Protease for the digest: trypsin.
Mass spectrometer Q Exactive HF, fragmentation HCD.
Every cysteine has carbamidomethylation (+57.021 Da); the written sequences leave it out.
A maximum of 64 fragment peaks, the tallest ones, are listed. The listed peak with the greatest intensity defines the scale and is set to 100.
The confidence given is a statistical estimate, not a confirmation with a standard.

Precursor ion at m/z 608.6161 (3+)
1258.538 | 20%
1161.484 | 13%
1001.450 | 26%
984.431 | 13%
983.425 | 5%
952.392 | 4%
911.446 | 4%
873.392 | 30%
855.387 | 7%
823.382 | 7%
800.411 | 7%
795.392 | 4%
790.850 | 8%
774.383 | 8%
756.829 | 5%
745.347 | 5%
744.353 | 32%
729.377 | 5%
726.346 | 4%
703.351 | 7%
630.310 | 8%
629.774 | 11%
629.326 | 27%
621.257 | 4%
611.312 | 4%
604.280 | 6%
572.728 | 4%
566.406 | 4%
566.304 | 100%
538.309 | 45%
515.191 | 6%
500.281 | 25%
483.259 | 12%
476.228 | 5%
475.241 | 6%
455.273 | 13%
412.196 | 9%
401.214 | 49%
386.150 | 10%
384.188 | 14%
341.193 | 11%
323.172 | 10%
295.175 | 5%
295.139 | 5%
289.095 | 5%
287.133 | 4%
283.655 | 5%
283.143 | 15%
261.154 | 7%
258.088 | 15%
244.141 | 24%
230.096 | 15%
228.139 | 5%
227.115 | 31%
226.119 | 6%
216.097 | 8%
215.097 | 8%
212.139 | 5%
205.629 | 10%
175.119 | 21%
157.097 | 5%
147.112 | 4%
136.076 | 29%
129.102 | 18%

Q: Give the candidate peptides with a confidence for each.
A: SRPPQPCQEDEVPER (confident)

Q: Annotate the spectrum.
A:
y1	175.119
y3	401.214
y4	500.281
y5	629.326
y6	744.353
y7	873.392
y8	1001.450
y9	1161.484
y10	1258.538
y10++	629.774
y13++	790.850
b2	244.141
b3	341.193
b5	566.304
b5++	283.655
b7	823.382
b7++	412.196
b8++	476.228
y2-NH3	287.133
y3-NH3	384.188
y4-NH3	483.259
y5-H2O	611.312
y6-H2O	726.346
y7-H2O	855.387
y8-NH3	984.431
y9-NH3++	572.728
y10-NH3++	621.257
b2-NH3	227.115
b6-H2O++	323.172
a5	538.309
a7	795.392
internal PQ	226.119
internal PC-CO	230.096
internal PC	258.088
internal CQ	289.095
internal QPC	386.150
internal PCQE	515.191

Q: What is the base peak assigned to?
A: m/z 566.304 corresponds to b5, i.e. the first 5 residues (SRPPQ), charge 1+.

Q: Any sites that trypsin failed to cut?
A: The peptide contains none.

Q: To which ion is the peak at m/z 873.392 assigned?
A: m/z 873.392 is identified as y7, representing the last 7 residues (EDEVPER), charge 1+.